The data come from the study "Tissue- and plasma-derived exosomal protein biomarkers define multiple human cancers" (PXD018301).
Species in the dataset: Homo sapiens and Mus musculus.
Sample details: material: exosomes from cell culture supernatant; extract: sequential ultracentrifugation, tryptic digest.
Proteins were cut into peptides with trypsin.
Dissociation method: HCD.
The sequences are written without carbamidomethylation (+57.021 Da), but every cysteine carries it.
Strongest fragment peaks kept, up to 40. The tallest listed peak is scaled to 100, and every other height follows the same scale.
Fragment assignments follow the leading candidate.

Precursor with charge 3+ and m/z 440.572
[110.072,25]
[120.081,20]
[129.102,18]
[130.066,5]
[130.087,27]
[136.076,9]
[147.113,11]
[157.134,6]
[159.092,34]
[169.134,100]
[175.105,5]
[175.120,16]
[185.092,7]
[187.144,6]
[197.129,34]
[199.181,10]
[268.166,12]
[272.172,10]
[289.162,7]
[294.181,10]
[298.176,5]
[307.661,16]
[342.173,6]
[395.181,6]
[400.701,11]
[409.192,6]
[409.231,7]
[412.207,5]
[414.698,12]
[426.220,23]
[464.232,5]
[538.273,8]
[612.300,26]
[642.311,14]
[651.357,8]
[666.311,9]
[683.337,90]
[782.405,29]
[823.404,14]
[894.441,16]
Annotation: y1 +K = 147.113 | y2 +F = 294.181 | y3++ +V = 197.129 | b5 = 642.311 | b6++ +W = 414.698 | b7++ +V = 464.232 | y1-H2O = 129.102 | y1-NH3 = 130.087 | imm(H) = 110.072 | imm(F) = 120.081 | imm(Y) = 136.076 | imm(W) = 159.092
Peptide: GYRQHWVVFK
Match confidence: 99%
Next best: -
PTMs: none; Molecular formula: C64H90N18O13; Monoisotopic mass: 1318.6935 Da; Bonds covered: 5 of 9; Protein: Fermitin family homolog 3 (FERMT3, Q86UX7); Residues: 372-381; Taxon: Homo sapiens; Precursor neutral mass: 1318.694 Da